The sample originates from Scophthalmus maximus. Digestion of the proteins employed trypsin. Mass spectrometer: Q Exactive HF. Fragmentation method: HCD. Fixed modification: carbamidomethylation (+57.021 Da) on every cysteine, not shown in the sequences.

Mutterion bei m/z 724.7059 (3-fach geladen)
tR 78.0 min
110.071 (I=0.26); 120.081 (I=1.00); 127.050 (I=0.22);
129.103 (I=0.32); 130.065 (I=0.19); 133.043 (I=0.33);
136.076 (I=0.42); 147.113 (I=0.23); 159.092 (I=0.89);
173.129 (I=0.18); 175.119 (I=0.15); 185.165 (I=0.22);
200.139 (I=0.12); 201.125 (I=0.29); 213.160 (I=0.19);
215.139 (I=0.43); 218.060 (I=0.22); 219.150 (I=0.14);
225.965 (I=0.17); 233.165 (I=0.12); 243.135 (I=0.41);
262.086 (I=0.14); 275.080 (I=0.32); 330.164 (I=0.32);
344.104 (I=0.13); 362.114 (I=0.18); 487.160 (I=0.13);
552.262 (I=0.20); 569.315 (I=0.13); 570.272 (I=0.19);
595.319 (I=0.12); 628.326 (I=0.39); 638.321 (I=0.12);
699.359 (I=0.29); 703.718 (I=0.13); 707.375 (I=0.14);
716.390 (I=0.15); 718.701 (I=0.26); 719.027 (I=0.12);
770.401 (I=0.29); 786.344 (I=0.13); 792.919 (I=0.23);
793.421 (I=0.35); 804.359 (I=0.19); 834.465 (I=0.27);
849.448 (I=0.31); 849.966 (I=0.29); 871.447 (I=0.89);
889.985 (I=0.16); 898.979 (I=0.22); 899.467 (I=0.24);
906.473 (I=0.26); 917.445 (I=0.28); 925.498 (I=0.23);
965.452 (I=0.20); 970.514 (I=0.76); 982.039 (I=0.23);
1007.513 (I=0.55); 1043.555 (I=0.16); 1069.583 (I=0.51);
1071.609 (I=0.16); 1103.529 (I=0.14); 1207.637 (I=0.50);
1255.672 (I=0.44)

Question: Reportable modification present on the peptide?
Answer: No reportable modification.

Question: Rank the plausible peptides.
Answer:
* CGGSLLSELWVVTAAHCLAK, 99%

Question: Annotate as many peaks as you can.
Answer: immonium W at 159.092, y8+ at 871.447, y9+ at 970.514, y10+ at 1069.583, y11+ at 1255.672, internal-EL-CO at 215.139, internal-EL at 243.135, y5+ at 628.326, y14++ 13C at 793.421, a1+ at 133.043, y1-H2O+ at 129.103, b3+ at 275.080, internal-LSE at 330.164, y15++ at 849.448, y6+ at 699.359, y2-NH3+ at 201.125, y7+ at 770.401, b9+ at 917.445, immonium H at 110.071, precursor-H2O+++ at 718.701, y1+ at 147.113, y14++ at 792.919, b2+ at 218.060, b8+ at 804.359, b6-H2O+ at 570.272, b4+ at 362.114, b10+ at 1103.529, b8-H2O+ at 786.344, b4-H2O+ at 344.104, precursor-NH3+++ at 719.027, y2-H2O+ at 200.139

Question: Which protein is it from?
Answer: Coagulation factor IX (SMAX5B_006790, A0A2U9B7K1), residues 343 to 362 (not unique: other genes encoding it, 1).